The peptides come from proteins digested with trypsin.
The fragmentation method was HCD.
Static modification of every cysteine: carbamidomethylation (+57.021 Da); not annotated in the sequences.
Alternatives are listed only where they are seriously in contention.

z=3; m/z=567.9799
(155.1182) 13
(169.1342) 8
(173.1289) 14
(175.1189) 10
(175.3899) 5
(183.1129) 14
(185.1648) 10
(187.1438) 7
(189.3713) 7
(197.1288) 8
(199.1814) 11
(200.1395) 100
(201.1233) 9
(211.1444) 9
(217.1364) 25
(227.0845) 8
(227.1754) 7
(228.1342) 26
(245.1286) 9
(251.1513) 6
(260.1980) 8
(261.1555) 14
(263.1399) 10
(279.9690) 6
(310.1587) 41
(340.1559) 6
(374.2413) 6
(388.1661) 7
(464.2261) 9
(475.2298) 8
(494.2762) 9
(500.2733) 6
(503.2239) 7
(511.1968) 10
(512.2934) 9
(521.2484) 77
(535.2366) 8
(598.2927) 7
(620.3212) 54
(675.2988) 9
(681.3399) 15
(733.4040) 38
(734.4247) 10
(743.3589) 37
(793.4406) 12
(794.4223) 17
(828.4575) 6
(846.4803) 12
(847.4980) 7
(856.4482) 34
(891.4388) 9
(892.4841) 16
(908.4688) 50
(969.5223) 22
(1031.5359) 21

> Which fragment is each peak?
175.1189: y1
464.2261: y4
500.2733: b4
521.2484: y5
620.3212: y6
733.4040: y7
743.3589: b6
846.4803: y8
856.4482: b7
969.5223: b8

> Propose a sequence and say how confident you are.
KEEINEIILVGGMTR, 99%

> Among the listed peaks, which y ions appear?
y1, y4, y5, y6, y7 and y8.

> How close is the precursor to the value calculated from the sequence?
Against the calculated m/z of 567.9783, the error is +2.8 ppm.